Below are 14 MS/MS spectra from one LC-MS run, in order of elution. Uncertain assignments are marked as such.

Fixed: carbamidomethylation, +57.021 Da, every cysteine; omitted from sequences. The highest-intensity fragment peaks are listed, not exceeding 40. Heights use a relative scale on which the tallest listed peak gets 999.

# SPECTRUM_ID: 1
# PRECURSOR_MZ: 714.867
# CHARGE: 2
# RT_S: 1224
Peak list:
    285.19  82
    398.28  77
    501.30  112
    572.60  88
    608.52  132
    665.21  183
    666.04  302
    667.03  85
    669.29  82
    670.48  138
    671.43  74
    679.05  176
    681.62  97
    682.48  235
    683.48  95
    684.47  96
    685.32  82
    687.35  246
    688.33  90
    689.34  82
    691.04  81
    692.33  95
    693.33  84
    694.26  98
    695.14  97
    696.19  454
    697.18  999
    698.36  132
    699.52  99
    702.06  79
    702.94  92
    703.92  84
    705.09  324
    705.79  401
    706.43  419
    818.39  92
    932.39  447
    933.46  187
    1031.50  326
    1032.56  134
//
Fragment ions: [(687.35, "y_6"), (818.39, "y_7 +M"), (932.39, "y_8 +N"), (1031.50, "y_9 +V"), (608.52, "y_11 2+ +AL"), (285.19, "b_3 +VNA"), (398.28, "b_4 +L"), (669.29, "y_6-H2O"), (705.79, "p-H2O 2+"), (688.33, "y_6 isotope"), (933.46, "y_8 isotope"), (1032.56, "y_9 isotope")]
Candidates:
* VNALVNMNTSHTK	0.99
Modified residues: none
Elemental formula: C59H101N19O20S
Matched intensity: 32%
Organism: Chlamydomonas reinhardtii
Residues the ladder does not order: V1-N2, N8-K13

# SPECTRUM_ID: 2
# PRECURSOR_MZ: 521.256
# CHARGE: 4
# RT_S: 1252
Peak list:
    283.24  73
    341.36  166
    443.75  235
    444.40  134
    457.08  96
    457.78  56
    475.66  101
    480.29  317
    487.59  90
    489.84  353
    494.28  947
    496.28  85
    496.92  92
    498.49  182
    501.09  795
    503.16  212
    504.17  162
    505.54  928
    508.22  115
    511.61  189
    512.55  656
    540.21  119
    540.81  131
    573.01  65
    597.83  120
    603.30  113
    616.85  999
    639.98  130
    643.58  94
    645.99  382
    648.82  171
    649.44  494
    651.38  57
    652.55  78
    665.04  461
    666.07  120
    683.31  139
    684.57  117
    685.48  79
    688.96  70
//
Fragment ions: [(603.30, "y_5"), (444.40, "y_8 2+ +VGK"), (457.08, "y_13 3+"), (645.99, "y_19 3+"), (498.49, "b_10 2+"), (494.28, "b_15 3+ or y_9 2+")]
Candidates:
* M[Oxidation]SGGDHLHSGTVVGKLEGER	0.98
Modified residues: oxidation on M1
Elemental formula: C85H140N28O31S
Matched intensity: 19%
Organism: Chlamydomonas reinhardtii
Residues the ladder does not order: S2-L7, H8-G10, T11-V12, V13-K15, L16-R20

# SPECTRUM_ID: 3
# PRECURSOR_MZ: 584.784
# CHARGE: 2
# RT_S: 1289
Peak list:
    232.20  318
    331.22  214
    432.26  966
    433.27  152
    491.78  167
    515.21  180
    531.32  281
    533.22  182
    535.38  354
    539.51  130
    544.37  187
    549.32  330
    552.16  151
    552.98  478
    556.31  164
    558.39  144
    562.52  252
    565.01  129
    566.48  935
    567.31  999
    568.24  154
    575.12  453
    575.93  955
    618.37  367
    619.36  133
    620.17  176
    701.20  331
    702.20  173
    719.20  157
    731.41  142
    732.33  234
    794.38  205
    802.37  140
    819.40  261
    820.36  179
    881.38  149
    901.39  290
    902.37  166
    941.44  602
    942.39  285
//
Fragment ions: [(232.20, "y_2 +GR"), (331.22, "y_3 +V"), (432.26, "y_4 +T"), (531.32, "y_5 +V"), (618.37, "y_6 +S"), (732.33, "y_7 +N"), (819.40, "y_8 +S"), (491.78, "y_9 2+ +Y"), (802.37, "y_8-NH3"), (533.22, "b_5-H2O"), (620.17, "b_6-H2O"), (575.93, "p-H2O 2+"), (433.27, "y_4 isotope"), (619.36, "y_6 isotope")]
Candidates:
* EGYSNSVTVGR	0.99
Modified residues: none
Elemental formula: C48H77N15O19
Matched intensity: 37%
Organism: Chlamydomonas reinhardtii
Residues the ladder does not order: E1-G2, G10-R11

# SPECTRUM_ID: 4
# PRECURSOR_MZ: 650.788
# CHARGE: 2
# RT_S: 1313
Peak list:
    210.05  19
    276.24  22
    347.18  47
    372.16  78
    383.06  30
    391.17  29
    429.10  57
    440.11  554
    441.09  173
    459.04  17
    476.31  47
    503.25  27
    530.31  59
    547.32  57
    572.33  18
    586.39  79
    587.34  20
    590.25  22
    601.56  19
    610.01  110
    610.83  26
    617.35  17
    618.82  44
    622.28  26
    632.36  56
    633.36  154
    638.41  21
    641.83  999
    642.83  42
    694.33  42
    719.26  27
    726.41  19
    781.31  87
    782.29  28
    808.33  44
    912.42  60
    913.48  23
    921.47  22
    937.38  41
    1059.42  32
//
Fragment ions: [(276.24, "y_2 +TR"), (347.18, "y_3 +A"), (476.31, "y_4 +E"), (547.32, "y_5 +A"), (694.33, "y_6 +M[Oxidation]"), (781.31, "y_7 +S"), (391.17, "y_7 2+"), (912.42, "y_8 +M"), (1059.42, "y_9 +M[Oxidation]"), (372.16, "b_3-NH3"), (503.25, "b_4-NH3"), (590.25, "b_5-NH3"), (808.33, "b_7-NH3"), (937.38, "b_8-NH3"), (641.83, "p-H2O 2+"), (782.29, "y_7 isotope"), (913.48, "y_8 isotope")]
Candidates:
* QLM[Oxidation]MSM[Oxidation]AEATR	0.98
Modified residues: oxidation on M3 and oxidation on M6
Elemental formula: C50H89N15O19S3
Matched intensity: 51%
Residues the ladder does not order: Q1-L2, T10-R11

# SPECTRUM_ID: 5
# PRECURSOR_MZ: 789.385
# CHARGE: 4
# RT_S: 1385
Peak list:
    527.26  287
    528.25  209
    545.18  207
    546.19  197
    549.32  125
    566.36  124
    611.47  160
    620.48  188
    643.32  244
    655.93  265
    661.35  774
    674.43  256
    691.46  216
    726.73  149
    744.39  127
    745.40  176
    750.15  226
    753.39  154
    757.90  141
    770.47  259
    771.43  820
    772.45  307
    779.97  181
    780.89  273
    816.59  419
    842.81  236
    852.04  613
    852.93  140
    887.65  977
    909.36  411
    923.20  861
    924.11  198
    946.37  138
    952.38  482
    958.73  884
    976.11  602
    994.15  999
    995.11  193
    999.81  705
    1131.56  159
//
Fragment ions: [(1131.56, "y_10"), (566.36, "y_10 2+"), (780.89, "y_14 2+"), (816.59, "y_15 2+ +A"), (852.04, "y_16 2+ +A"), (887.65, "y_17 2+ +A"), (923.20, "y_18 2+ +A"), (958.73, "y_19 2+ +A"), (994.15, "y_20 2+ +A"), (952.38, "y_29 3+"), (976.11, "y_30 3+ +A"), (999.81, "y_31 3+ +A"), (549.32, "b_12 2+"), (620.48, "b_14 2+ +AA"), (655.93, "b_15 2+ +A"), (691.46, "b_16 2+ +A"), (753.39, "b_18-H2O 2+"), (909.36, "y_28 3+ or b_10-NH3"), (946.37, "y_8-NH3 or y_29-H2O 3+")]
Candidates:
* SAAAEAKPEANGAAAAAAATEAKPAEDEKEGEK	0.90
Modified residues: none
Elemental formula: C130H212N38O53
Matched intensity: 61%
Organism: Chlamydomonas reinhardtii
Residues the ladder does not order: S1-A2, E5-G12, T20-K23, P24-K33

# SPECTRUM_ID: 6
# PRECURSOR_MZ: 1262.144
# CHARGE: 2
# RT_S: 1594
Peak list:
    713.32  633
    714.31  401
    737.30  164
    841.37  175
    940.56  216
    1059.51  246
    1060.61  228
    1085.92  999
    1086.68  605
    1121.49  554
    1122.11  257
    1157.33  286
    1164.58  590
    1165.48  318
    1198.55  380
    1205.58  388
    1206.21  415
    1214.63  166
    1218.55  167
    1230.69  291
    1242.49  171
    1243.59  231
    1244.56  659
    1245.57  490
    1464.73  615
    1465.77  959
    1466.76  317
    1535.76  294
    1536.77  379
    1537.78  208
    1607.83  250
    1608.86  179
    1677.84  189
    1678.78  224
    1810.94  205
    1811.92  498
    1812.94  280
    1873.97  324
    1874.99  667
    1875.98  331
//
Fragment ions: [(713.32, "y_7"), (841.37, "y_8 +Q"), (1464.73, "y_14"), (1535.76, "y_15 +A"), (1677.84, "y_17 +AA"), (1873.97, "y_19 +PV"), (1085.92, "y_22 2+ +PAQ"), (1121.49, "y_23 2+ +A"), (1205.58, "y_25 2+ +PA"), (1059.51, "b_12"), (1810.94, "b_19"), (1678.78, "y_17 isotope")]
Candidates:
* NPAAPAQPVAAAPQQQAAQPQQAGGR	0.90
Modified residues: none
Elemental formula: C106H171N37O35
Matched intensity: 32%
Organism: Chlamydomonas reinhardtii
Residues the ladder does not order: P2-A3, P5-Q7, P8-V9, P13-A18, P20-R26

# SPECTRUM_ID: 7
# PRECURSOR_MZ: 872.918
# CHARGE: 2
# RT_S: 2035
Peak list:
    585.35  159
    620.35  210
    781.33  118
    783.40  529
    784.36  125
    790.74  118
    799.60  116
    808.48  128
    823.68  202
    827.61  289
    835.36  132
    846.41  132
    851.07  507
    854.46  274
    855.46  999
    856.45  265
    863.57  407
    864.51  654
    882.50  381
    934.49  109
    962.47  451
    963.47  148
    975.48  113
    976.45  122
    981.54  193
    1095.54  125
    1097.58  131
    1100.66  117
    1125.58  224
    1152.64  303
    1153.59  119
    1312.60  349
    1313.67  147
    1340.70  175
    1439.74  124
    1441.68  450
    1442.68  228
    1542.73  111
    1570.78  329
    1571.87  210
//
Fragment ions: [(620.35, "y_5"), (783.40, "y_6 +Y"), (882.50, "y_7 +V"), (981.54, "y_8 +V"), (1095.54, "y_9 +N"), (1152.64, "y_10 +G"), (1312.60, "y_11 +C"), (1441.68, "y_12 +E"), (799.60, "y_13 2+ +R"), (962.47, "b_8"), (1125.58, "b_9 +Y"), (1340.70, "b_11 +TN"), (1439.74, "b_12 +V"), (1570.78, "b_13 +M"), (846.41, "b_7-NH3"), (934.49, "a_8"), (1097.58, "a_9"), (1542.73, "a_13"), (784.36, "y_6 isotope"), (963.47, "b_8 isotope"), (1153.59, "y_10 isotope"), (1313.67, "y_11 isotope"), (1442.68, "y_12 isotope"), (1571.87, "b_13 isotope")]
Candidates:
* FRECGNVVYTNVMR	0.99
Modified residues: only the fixed ones
Elemental formula: C74H117N23O22S2
Matched intensity: 54%
Organism: Chlamydomonas reinhardtii
Residues the ladder does not order: T10-N11

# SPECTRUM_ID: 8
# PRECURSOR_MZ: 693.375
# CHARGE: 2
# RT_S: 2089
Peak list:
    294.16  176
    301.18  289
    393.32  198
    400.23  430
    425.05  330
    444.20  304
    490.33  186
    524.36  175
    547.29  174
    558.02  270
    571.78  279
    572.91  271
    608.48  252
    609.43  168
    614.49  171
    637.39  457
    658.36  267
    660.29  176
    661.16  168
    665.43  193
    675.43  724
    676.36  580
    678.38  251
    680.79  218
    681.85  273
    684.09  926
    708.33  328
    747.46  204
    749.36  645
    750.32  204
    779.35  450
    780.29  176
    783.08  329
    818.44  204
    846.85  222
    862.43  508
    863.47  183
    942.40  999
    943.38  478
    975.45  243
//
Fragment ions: [(749.36, "y_7"), (862.43, "y_8 +L"), (975.45, "y_9 +L"), (524.36, "b_5"), (637.39, "b_6 +L"), (393.32, "b_4-H2O"), (684.09, "p-H2O 2+"), (750.32, "y_7 isotope"), (863.47, "y_8 isotope")]
Candidates:
* APELLLGSTHYGK	0.90
Modified residues: none
Elemental formula: C63H100N16O19
Matched intensity: 27%
Residues the ladder does not order: A1-L4, G7-K13

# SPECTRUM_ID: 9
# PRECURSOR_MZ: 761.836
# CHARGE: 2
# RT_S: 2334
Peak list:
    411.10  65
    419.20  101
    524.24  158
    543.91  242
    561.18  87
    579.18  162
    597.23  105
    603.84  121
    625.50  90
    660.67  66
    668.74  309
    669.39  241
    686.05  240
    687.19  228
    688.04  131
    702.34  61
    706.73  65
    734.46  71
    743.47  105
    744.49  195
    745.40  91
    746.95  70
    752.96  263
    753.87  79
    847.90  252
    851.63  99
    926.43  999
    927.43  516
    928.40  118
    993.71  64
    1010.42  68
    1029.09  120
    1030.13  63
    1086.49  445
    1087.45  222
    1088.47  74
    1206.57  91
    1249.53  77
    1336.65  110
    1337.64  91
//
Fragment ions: [(524.24, "y_4"), (926.43, "y_8"), (1086.49, "y_9 +C"), (543.91, "y_9 2+"), (1249.53, "y_10 +Y"), (625.50, "y_10 2+"), (1336.65, "y_11 +S"), (668.74, "y_11 2+"), (597.23, "b_5"), (419.20, "b_4-H2O"), (579.18, "b_5-H2O"), (752.96, "p-H2O 2+"), (927.43, "y_8 isotope"), (1087.45, "y_9 isotope"), (1337.64, "y_11 isotope")]
Candidates:
* SVSYCPAAYYADR	0.99
Modified residues: only the fixed ones
Elemental formula: C67H95N17O22S
Matched intensity: 58%
Organism: Chlamydomonas reinhardtii
Residues the ladder does not order: S1-V2, P6-Y9, Y10-R13

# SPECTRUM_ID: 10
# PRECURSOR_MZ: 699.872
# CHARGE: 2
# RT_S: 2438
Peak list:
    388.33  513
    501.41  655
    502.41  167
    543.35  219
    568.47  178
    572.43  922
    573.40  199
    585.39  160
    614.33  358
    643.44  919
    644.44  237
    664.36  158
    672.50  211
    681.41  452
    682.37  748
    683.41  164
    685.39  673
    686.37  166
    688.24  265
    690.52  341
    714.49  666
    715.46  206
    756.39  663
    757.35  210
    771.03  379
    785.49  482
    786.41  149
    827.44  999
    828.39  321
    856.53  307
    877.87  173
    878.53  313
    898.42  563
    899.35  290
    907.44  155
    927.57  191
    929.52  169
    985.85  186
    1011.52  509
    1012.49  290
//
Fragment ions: [(388.33, "y_3 +NVR"), (501.41, "y_4 +L"), (572.43, "y_5 +A"), (643.44, "y_6 +A"), (714.49, "y_7 +A"), (785.49, "y_8 +A"), (856.53, "y_9 +A"), (927.57, "y_10 +A"), (664.36, "y_14 2+"), (543.35, "b_6"), (614.33, "b_7 +A"), (685.39, "b_8 +A"), (756.39, "b_9 +A"), (827.44, "b_10 +A"), (898.42, "b_11 +A"), (1011.52, "b_12 +L"), (502.41, "y_4 isotope"), (573.40, "y_5 isotope"), (644.44, "y_6 isotope"), (686.37, "b_8 isotope"), (715.46, "y_7 isotope"), (757.35, "b_9 isotope"), (786.41, "y_8 isotope"), (828.39, "b_10 isotope"), (899.35, "b_11 isotope"), (1012.49, "b_12 isotope")]
Candidates:
* AAAEEAAAAAALNVR	0.99
Modified residues: none
Elemental formula: C58H99N19O21
Matched intensity: 74%
Organism: Chlamydomonas reinhardtii
Residues the ladder does not order: A2-E5, N13-R15

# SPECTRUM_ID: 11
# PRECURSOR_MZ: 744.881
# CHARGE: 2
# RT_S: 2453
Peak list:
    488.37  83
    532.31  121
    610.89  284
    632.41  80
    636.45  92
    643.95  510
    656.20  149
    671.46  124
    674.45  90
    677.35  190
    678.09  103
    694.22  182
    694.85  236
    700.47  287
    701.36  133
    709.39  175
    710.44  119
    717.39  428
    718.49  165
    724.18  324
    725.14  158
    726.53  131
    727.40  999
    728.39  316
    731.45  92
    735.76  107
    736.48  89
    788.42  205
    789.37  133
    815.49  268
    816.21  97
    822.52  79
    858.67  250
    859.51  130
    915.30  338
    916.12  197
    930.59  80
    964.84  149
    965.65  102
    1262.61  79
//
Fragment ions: [(488.37, "y_4"), (1262.61, "y_11"), (671.46, "y_6-NH3"), (735.76, "p-H2O 2+")]
Candidates:
* LLDTDQDTVELAR	0.60

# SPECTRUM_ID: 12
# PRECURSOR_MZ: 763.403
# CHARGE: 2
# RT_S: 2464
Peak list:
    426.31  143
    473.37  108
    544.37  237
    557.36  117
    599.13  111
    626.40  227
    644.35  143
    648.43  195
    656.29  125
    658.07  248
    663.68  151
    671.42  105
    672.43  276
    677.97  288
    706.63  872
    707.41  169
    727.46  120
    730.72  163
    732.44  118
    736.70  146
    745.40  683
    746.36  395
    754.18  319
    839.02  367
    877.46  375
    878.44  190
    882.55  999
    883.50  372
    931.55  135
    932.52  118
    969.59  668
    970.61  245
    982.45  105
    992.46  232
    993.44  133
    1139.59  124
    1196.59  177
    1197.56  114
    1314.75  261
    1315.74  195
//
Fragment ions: [(473.37, "y_4"), (544.37, "y_5 +A"), (672.43, "y_7 +GA"), (882.55, "y_9 +PL"), (969.59, "y_10 +S"), (1139.59, "y_12 +GL"), (1196.59, "y_13 +G"), (599.13, "y_13 2+"), (663.68, "y_14 2+ +E"), (557.36, "b_6"), (644.35, "b_7 +S"), (982.45, "b_11"), (426.31, "b_5-H2O"), (626.40, "b_7-H2O"), (754.18, "p-H2O 2+"), (883.50, "y_9 isotope"), (970.61, "y_10 isotope"), (1197.56, "y_13 isotope")]
Candidates:
* EAEGGLSPLGAAVQAR	0.99
Modified residues: none
Elemental formula: C64H108N20O23
Matched intensity: 45%
Organism: Chlamydomonas reinhardtii
Residues the ladder does not order: E1-A2, G5-L6, P8-L9, G10-A11, V13-R16

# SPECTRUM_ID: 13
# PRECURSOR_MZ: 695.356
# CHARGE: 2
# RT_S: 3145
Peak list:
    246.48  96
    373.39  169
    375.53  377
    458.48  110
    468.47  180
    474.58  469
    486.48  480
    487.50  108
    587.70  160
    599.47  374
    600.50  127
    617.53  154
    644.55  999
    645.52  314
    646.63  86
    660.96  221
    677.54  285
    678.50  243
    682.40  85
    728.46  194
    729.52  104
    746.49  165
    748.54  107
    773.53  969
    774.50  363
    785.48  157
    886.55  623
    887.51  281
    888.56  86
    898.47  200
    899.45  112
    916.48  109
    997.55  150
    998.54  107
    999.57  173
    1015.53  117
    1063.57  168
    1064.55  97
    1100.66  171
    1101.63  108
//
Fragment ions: [(246.48, "y_2 +AR"), (375.53, "y_3 +E"), (474.58, "y_4 +V"), (587.70, "y_5 +L"), (644.55, "y_6 +G"), (773.53, "y_7 +E"), (886.55, "y_8 +L"), (999.57, "y_9 +L"), (1100.66, "y_10 +T"), (617.53, "b_5"), (746.49, "b_6 +E"), (916.48, "b_8 +GL"), (1015.53, "b_9 +V"), (373.39, "b_3-H2O"), (486.48, "b_4-H2O"), (599.47, "b_5-H2O"), (728.46, "b_6-H2O"), (785.48, "b_7-H2O"), (898.47, "b_8-H2O"), (997.55, "b_9-H2O"), (487.50, "b_4-H2O isotope"), (600.50, "b_5-H2O isotope"), (645.52, "y_6 isotope"), (729.52, "b_6-H2O isotope"), (774.50, "y_7 isotope"), (887.51, "y_8 isotope"), (899.45, "b_8-H2O isotope"), (998.54, "b_9-H2O isotope"), (1101.63, "y_10 isotope")]
Candidates:
* ECTLLEGLVEAR	0.99
Modified residues: only the fixed ones
Elemental formula: C58H100N16O21S
Matched intensity: 83%
Organism: Chlamydomonas reinhardtii
Residues the ladder does not order: E1-C2, A11-R12

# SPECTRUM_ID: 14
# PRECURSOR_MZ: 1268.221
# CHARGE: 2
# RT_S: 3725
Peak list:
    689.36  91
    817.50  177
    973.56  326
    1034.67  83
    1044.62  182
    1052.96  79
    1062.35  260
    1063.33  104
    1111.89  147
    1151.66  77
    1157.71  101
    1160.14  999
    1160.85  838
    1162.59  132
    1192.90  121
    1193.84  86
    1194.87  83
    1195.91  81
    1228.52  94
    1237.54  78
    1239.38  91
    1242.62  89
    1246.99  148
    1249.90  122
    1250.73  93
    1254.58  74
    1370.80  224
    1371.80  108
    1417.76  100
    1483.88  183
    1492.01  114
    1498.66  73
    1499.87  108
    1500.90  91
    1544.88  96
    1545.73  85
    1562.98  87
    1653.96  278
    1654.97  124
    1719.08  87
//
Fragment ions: [(689.36, "y_6"), (817.50, "y_7 +Q"), (973.56, "y_9 +GV"), (1044.62, "y_10 +A"), (1157.71, "y_11 +L"), (1370.80, "y_13 +VN"), (1483.88, "y_14 +L"), (1653.96, "y_16 +GL"), (1062.35, "y_21 2+"), (1492.01, "b_15"), (1562.98, "b_16 +A"), (1719.08, "b_18 +GV"), (1254.58, "y_12-NH3"), (1034.67, "b_11-H2O"), (1371.80, "y_13 isotope"), (1654.97, "y_16 isotope")]
Candidates:
* VSLLPTGTIGLLVNLAGVQCPSLGR	0.90
Modified residues: only the fixed ones
Elemental formula: C112H195N31O33S
Matched intensity: 38%
Organism: Chlamydomonas reinhardtii
Residues the ladder does not order: V1-L4, P5-I9, G10-L11, V13-N14, G17-V18, C20-R25

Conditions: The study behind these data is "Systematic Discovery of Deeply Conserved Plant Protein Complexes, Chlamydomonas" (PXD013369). Sample from Chlamydomonas reinhardtii. Experimental condition: run type: fraction series; material: whole cells; fraction: 50. Cleaved with trypsin. Spectra were acquired by CID fragmentation. The fragment scans are low resolution (about ±0.5 m/z).